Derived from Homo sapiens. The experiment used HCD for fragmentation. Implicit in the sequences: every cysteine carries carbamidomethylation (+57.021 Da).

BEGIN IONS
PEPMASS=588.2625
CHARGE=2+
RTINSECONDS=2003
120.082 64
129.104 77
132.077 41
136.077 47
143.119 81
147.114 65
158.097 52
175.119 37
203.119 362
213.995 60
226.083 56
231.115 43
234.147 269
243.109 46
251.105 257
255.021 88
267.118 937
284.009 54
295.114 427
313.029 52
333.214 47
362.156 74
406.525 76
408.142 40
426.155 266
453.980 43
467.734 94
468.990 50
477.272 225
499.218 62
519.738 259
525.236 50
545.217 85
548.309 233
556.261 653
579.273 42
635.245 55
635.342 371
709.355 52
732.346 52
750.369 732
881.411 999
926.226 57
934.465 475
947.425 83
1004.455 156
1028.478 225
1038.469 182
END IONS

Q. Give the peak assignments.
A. y1 at 147.114; y2 at 234.147; y3 at 333.214; y5 at 477.272; y6 at 548.309; y7 at 635.342; y8 at 750.369; y9 at 881.411; y10 at 1028.478; b2 at 295.114; b3 at 426.155; y1-H2O at 129.104; b2-CH4SO at 231.115; b3-CH4SO at 362.156; b3-H2O at 408.142; a2 at 267.118; prec-CH4SO^2+ at 556.261; immonium F at 120.082

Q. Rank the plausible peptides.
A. M(+15.99)FMDSAGSVSK
Certainty: 99%

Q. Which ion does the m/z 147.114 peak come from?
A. Ion y1 is the peak at m/z 147.114: the last residue (K), charge 1+.

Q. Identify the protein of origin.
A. Erlin-2 (ERLIN2, O94905), residues 304 to 314.